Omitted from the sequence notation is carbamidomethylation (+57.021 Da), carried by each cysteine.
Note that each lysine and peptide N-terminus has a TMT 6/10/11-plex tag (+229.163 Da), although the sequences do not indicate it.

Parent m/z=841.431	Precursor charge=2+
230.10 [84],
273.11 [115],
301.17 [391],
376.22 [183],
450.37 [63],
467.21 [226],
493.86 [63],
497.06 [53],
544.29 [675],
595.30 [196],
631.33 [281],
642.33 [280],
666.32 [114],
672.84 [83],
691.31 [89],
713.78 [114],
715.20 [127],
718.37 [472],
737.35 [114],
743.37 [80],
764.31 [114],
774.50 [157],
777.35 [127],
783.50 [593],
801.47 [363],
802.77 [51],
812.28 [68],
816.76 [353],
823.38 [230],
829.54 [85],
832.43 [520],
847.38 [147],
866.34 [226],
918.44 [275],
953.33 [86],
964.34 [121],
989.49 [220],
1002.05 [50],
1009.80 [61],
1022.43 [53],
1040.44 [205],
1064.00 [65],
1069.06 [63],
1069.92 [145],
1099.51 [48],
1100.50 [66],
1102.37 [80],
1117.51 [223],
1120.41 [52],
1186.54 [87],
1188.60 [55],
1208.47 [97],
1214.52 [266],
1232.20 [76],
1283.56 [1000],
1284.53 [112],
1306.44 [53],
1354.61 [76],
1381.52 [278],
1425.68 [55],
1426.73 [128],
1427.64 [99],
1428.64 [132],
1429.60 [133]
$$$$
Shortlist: {"APS(ph)QAAESSPAK": "very strong"}
Chemical formula: C63[13C]8H119N16[15N]2O26P
Calculated monoisotopic mass: 1680.8490 Da
Protein match: RalBP1-associated Eps domain-containing protein 2 (REPS2, Q8NFH8)
Protein positions: 542-553
Species: Homo sapiens
Observed mass: 1680.847 Da
Order taken from the database: P10-A11
Peak labels: {"a1": 273.11, "b1": 301.17, "y1": 376.22, "b3-H3PO4": 467.21, "y3": 544.29, "b4-H3PO4": 595.30, "y4": 631.33, "y11-H3PO4++": 642.33, "b5-H3PO4": 666.32, "y11++": 691.31, "y5": 718.37, "b6-H3PO4": 737.35, "b5": 764.31, "precursor-H2O++": 832.43, "y6": 847.38, "b7-H3PO4": 866.34, "y7": 918.44, "b8-H3PO4": 953.33, "b7": 964.34, "y8": 989.49, "b9-H3PO4": 1040.44, "y9-H2O": 1099.51, "y9-NH3": 1100.50, "y9": 1117.51, "b9-H2O": 1120.41, "y10-H3PO4": 1186.54, "b11-H3PO4": 1208.47, "y11-H3PO4": 1283.56, "y10": 1284.53, "b11": 1306.44, "y11": 1381.52}

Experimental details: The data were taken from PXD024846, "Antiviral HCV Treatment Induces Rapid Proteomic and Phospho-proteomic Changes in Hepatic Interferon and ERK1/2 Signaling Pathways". Taxon: Homo sapiens. Experimental condition: material: liver biopsy; clinical group: chronic hepatitis C virus infection; treatment: before and after direct-acting antiviral therapy mixed in TMT plex. Acquisition instrument: Orbitrap Fusion. Fragment m/z values are accurate only to about 0.5.